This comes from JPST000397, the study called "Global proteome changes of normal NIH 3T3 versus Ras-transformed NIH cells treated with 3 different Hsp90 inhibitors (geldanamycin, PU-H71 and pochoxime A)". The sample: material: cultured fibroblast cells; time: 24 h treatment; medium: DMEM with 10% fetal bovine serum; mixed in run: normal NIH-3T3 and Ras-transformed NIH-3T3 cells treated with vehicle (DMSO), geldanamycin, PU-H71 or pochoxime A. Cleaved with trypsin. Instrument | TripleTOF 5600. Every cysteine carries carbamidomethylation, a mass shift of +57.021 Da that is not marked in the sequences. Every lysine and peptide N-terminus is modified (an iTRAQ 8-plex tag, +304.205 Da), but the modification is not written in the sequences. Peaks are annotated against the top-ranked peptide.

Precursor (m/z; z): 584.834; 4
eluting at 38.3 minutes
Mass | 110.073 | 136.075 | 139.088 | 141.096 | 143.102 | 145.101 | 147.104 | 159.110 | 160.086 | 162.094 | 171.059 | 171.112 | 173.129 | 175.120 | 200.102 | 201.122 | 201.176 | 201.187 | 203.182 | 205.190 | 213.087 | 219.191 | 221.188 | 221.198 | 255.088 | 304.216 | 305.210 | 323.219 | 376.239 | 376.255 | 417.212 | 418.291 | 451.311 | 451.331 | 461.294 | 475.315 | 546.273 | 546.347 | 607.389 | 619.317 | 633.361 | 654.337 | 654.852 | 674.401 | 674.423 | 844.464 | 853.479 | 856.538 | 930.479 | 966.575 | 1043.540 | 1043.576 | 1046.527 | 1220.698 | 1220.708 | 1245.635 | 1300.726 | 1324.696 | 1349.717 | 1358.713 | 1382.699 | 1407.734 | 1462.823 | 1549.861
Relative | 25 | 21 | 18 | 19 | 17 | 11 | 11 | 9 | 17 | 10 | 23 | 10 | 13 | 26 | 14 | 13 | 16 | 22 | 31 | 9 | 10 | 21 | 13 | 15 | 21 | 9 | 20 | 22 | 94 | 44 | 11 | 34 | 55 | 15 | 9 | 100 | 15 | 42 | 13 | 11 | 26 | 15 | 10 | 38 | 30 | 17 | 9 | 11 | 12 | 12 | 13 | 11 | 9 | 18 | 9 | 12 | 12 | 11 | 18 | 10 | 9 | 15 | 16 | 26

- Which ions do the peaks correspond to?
  y_1 at 175.12; b_1 at 376.26; y_3 at 417.21; b_2 at 475.32; y_4 at 546.27; b_3 at 546.35; b_4 at 674.42; y_7 at 1220.70; y_8 at 1349.72; y_9 at 1462.82; y_10 at 1549.86

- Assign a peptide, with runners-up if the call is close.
  - AVAQLSLELEKEQNR - 99%

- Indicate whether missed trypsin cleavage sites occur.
  After K11; 1 in total.

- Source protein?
  Coiled-coil domain-containing protein 127 (Ccdc127, Q3TC33), residues 84 to 98.

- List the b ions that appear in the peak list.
  b1, b2, b3 and b4.

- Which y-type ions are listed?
  y1, y3, y4, y7, y8, y9 and y10.